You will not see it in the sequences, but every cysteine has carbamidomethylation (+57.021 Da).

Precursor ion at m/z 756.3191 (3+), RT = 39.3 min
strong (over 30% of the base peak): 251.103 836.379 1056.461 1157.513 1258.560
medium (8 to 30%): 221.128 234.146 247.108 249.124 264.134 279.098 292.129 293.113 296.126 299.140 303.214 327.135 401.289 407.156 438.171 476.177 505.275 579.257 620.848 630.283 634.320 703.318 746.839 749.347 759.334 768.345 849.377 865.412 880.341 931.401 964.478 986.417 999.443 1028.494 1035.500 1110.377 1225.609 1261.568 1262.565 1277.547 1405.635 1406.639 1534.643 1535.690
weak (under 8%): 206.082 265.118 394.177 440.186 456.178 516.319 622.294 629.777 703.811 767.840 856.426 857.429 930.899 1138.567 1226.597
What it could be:
- DYQYYEFTTGYSDESDRK (0.99)
Precursor mass error: +0.7 ppm; Intensity explained: 70%; Bonds covered: 14 of 17; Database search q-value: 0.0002; From protein: Apolipophorin isoform X1 (LOC113521068, A0A6J1X726)
Interpreted peaks:
- 303.214: y2 +RK
- 505.275: y4 +SD
- 634.320: y5 +E
- 749.347: y6 +D
- 836.379: y7 +S
- 999.443: y8 +Y
- 1056.461: y9 +G
- 1157.513: y10 +T
- 579.257: y10^2+
- 1258.560: y11 +T
- 629.777: y11^2+
- 1405.635: y12 +F
- 703.318: y12^2+
- 767.840: y13^2+ +E
- 849.377: y14^2+ +Y
- 930.899: y15^2+ +Y
- 279.098: b2 +DY
- 407.156: b3 +Q
- 759.334: y13-NH3^2+
- 986.417: y16-NH3^2+
- 251.103: a2
- 221.128: internal-FT-CO
- 249.124: internal-FT
- 264.134: internal-YQ-CO
- 265.118: internal-YE-CO
- 292.129: internal-YQ
- 293.113: internal-YE
- 299.140: internal-YY-CO
- 327.135: internal-YY
- 438.171: internal-YYE-H2O
- 440.186: internal-YEF
- 456.178: internal-YYE
- 630.283: y11^2+ 13C
- 768.345: y13^2+ 13C
- 931.401: y15^2+ 13C
- 1406.639: y12 13C

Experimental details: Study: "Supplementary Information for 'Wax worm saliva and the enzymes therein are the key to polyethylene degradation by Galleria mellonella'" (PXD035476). Species sampled: Galleria mellonella. The study asks whether wax worm (Galleria mellonella larva) saliva and its enzymes oxidize and depolymerize polyethylene. Saliva proteins were profiled by shotgun proteomics, and fractions from size exclusion and ion exchange chromatography were analysed to narrow down candidate oxidases. Experimental condition: material: saliva; time: larva; medium: beeswax. The sample was digested using trypsin. The spectra were recorded on Q Exactive HF.